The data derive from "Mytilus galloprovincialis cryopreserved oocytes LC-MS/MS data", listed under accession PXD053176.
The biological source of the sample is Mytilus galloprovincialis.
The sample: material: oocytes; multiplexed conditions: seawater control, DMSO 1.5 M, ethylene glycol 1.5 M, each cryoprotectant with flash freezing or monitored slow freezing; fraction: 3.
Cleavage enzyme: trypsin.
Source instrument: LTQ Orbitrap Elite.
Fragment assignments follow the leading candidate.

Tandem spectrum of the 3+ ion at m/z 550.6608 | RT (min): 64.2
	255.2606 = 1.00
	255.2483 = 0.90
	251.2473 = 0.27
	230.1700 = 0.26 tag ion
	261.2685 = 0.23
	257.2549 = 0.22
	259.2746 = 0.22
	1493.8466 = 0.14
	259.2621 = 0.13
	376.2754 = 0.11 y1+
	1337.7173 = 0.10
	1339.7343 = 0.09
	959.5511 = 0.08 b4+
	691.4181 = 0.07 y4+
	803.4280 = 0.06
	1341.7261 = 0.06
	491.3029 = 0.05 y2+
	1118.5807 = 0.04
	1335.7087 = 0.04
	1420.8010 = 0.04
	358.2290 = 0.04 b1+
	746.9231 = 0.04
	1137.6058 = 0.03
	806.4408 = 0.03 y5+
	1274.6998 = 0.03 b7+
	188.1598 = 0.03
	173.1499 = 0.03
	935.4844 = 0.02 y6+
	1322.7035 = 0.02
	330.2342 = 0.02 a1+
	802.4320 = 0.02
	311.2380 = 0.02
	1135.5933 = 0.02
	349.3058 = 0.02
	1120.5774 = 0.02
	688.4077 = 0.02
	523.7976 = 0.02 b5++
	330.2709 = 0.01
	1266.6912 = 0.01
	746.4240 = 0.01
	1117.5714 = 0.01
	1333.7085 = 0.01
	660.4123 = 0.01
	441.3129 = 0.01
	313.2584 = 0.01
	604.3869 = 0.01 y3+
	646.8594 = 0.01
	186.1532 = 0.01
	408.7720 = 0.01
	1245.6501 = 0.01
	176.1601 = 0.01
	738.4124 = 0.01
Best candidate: [TMT6plex]-QK[TMT6plex]EDSLDK[TMT6plex]
Confidence: 90%
PTMs: a TMT 6/10/11-plex tag on the N-terminus, a TMT 6/10/11-plex tag on K2 and a TMT 6/10/11-plex tag on K8
Molecular formula: C63[13C]12H127N14[15N]3O23
Matched intensity: 16%
Bonds covered: 7 of 7
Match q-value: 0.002
Measured neutral mass: 1648.961 Da